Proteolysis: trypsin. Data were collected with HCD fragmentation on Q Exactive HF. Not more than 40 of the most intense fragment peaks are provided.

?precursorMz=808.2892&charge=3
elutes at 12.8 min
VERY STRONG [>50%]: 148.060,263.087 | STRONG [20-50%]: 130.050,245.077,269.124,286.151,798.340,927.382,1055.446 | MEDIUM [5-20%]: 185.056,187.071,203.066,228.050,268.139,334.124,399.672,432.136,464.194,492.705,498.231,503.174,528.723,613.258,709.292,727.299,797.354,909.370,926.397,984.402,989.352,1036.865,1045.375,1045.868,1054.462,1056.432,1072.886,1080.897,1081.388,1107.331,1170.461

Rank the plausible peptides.
ERPN[Deamidated]DNAEGADGDDNSDSDNADE (prob. 95%)

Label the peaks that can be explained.
y2 = 263.087 | y1 = 148.060 | b2 = 286.151 | b8 = 927.382 | y2-H2O = 245.077 | b7 = 798.340 | b2-NH3 = 269.124 | b10 = 1055.446 | y1-H2O = 130.050 | b9 = 984.402 | int. SD = 203.066 | b11 = 1170.461 | int. SD-H2O = 185.056 | b6 = 727.299 | int. EG = 187.071 | b20++ isotope = 1045.868 | b7++ = 399.672 | b9++ = 492.705 | b8-H2O = 909.370 | b4 = 498.231 | b8++ = 464.194 | b5 = 613.258 | y3 = 334.124 | int. DDNS = 432.136 | b20++ = 1045.375 | b2-H2O = 268.139 | b6-H2O = 709.292 | b20-NH3++ = 1036.865 | b21++ = 1080.897

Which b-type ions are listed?
b2, b4, b5, b6, b7, b8, b9, b10, b11, b20 and b21.